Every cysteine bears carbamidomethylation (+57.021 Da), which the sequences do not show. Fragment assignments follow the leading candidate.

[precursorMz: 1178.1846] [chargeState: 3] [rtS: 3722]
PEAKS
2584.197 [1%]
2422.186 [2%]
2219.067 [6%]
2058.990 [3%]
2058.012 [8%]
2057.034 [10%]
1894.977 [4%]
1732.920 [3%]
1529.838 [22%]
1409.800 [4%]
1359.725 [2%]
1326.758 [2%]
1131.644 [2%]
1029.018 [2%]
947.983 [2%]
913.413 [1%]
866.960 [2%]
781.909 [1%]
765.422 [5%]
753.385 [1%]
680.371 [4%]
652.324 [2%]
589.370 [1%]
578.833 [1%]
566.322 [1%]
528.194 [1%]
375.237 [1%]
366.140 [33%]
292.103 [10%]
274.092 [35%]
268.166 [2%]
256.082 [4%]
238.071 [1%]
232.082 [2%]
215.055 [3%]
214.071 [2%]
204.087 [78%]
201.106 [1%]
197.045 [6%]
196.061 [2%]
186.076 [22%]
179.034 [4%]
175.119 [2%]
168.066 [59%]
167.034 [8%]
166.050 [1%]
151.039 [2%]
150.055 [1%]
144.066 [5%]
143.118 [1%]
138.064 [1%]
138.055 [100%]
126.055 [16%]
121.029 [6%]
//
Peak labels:
- y1, 175.119
- y3, 375.237
- y5, 589.370
- y10^2, 578.833
- b3, 268.166
- a2, 143.118
- HexNAc fragment, 138.055
- HexNAc fragment, 144.066
- HexNAc-2H2O, 168.066
- HexNAc-H2O, 186.076
- HexNAc, 204.087
- NeuAc-H2O, 274.092
- NeuAc, 292.103
- HexHexNAc, 366.140
- Hex2HexNAc, 528.194
- Y1^2, 765.422
- Y2^2, 866.960
- Y3^2, 947.983
- Y4^2, 1029.018
- Y0, 1326.758
- Y1, 1529.838
- Y2, 1732.920
- Y3, 1894.977
- Y4, 2057.034
- Y5, 2219.067
Putative peptide: GIPMPN[+2204.7724]KTISIR at M+1 (0.90)
PTMs: an N-glycan of composition HexNAc4Hex5NeuAc2 on N6
Formula: C142H239N23O77S
Cleavages seen: 5 of 11
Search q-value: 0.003
Measured neutral mass: 3531.532 Da (M+1 peak)

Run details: Proteolytic enzyme: trypsin. Note that the data were acquired on Q Exactive with HCD fragmentation.